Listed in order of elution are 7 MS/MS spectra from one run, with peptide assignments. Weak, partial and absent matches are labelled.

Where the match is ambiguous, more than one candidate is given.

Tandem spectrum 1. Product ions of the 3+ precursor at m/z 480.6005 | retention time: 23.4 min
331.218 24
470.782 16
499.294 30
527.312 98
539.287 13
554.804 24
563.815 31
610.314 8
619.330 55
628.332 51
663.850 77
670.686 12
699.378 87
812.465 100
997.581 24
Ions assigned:
470.782  y8(2+)
499.294  y9(2+)
563.815  y10(2+)
610.314  b6-H2O
619.330  y11-H2O(2+)
628.332  b6
663.850  y12(2+)
699.378  y6
812.465  y7
997.581  y9
Leading candidate: LAEEGKLD[Carbamidomethyl]PVVGR [more likely than not]

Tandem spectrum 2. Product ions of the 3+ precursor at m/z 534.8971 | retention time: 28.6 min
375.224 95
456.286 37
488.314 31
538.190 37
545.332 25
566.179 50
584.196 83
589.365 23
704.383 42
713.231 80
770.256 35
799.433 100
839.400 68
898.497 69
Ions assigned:
375.224  y3
488.314  y4
566.179  b5-H2O
584.196  b5
589.365  y5
704.383  y6
713.231  b6
770.256  b7
Leading candidate: FEDPAEGEDTLVEK and an aluminium ion in place of three protons (+23.958 Da), position not fixed by the fragments [highly likely]

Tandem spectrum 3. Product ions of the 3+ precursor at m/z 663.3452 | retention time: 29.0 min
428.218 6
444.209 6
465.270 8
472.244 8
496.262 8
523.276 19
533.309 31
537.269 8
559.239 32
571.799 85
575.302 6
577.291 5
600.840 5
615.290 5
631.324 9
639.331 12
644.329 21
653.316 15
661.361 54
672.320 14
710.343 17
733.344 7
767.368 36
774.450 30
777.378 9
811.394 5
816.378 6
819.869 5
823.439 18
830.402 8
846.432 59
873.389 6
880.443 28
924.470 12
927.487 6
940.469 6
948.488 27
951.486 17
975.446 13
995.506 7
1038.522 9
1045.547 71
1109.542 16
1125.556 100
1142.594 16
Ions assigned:
472.244  b8(2+)
523.276  y9(2+)
533.309  y5
571.799  y10(2+)
644.329  y6-NH3
661.361  y6
733.344  b6
774.450  y7
846.432  b7
948.488  y8
1045.547  y9
1125.556  y10-NH3
1142.594  y10
Leading candidate: SQYKPELPPC[Propionamide]LQGTTVR [about even]

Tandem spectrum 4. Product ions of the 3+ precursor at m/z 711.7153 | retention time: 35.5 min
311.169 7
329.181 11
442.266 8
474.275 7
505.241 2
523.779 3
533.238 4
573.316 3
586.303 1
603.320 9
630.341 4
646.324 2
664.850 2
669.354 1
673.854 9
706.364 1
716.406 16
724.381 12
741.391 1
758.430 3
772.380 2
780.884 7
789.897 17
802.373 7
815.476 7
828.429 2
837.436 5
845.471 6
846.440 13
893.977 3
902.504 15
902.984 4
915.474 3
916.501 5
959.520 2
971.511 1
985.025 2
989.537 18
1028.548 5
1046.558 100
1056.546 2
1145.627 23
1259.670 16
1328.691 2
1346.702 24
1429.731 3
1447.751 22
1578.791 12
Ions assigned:
311.169  b3-H2O
329.181  b3
442.266  b4
474.275  y4
523.779  y10(2+)
573.316  y11(2+)
603.320  y5
630.341  y12(2+)
664.850  y13-H2O(2+)
673.854  y13(2+)
716.406  y6
724.381  y14(2+)
789.897  y15(2+)
815.476  y7
837.436  y16-H2O(2+)
846.440  y16(2+)
893.977  y17-H2O(2+)
902.504  y8
902.984  y17(2+)
959.520  y18(2+)
989.537  y9
1028.548  y10-H2O
1046.558  y10
1145.627  y11
1259.670  y12
1328.691  y13-H2O
1346.702  y13
1429.731  y14-H2O
1447.751  y14
1578.791  y15
Leading candidate: NTLLIMTSNVGSSVIEK[Carbamidomethyl]GGR [more likely than not]

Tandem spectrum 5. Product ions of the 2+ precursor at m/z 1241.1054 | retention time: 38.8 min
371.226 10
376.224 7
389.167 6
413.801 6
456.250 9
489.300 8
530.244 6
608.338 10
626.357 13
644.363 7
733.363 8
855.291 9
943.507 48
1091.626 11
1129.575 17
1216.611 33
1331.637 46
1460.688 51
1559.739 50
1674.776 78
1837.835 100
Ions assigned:
371.226  b4
376.224  y4
489.300  y5
626.357  b7-H2O
644.363  b7
733.363  y7
943.507  y9
1129.575  y11
1216.611  y12
1331.637  y13
1460.688  y14
1559.739  y15
1674.776  y16
1837.835  y17
Leading candidate: SALVTTAYDVEN[Deamidated]SGEPIEDLATGK [highly likely]
Mods: deamidation on N12
Theoretical neutral mass: 2480.1806 Da
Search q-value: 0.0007

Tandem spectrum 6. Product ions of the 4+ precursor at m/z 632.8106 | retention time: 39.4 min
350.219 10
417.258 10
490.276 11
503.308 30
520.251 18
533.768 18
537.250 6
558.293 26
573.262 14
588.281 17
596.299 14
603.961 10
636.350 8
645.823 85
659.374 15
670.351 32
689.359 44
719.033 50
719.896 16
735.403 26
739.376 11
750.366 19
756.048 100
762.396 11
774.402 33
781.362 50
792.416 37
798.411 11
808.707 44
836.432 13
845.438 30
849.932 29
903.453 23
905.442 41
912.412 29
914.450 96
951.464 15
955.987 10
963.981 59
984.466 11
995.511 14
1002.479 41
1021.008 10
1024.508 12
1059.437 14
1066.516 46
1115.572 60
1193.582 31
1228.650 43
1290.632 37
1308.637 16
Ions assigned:
520.251  b5
558.293  y10(2+)
670.351  y12-NH3(2+)
735.403  y13(2+)
781.362  b7
912.412  b8
984.466  y9-H2O
1002.479  y9
1059.437  b9
1115.572  y10
1228.650  y11
Leading candidate: AHPDVFNMM[Oxidation]LQILED[Dehydrated]GRLTDSK [less likely]; AHPDVFNMM[Oxidation]LQILEDGRLTD[Dehydrated]SK [less likely]; AHPDVFNMM[Oxidation]LQILEDGRLT[Dehydrated]DSK [less likely]; AHPDVFNMM[Oxidation]LQILE[Dehydrated]DGRLTDSK [less likely]
The fragments leave the site open.

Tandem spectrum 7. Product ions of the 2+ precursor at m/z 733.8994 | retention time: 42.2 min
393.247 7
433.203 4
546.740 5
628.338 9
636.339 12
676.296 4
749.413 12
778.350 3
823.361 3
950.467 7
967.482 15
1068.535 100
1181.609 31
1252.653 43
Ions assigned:
393.247  y3
433.203  int ITW[Dioxidation]
636.339  y5
749.413  y6
950.467  y7-NH3
967.482  y7
1068.535  y8
1181.609  y9
1252.653  y10
Leading candidate: LTAITW[Dioxidation]INEFVK [highly likely]
Mods: dioxidation on W6
Theoretical neutral mass: 1465.7817 Da
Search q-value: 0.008

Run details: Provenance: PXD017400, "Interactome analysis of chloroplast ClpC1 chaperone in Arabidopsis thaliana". Species of origin: Arabidopsis thaliana. Sample details: material: rosette leaf, StrepTactin affinity eluate. Proteins were proteolysed with trypsin. Instrument for these spectra: Q Exactive.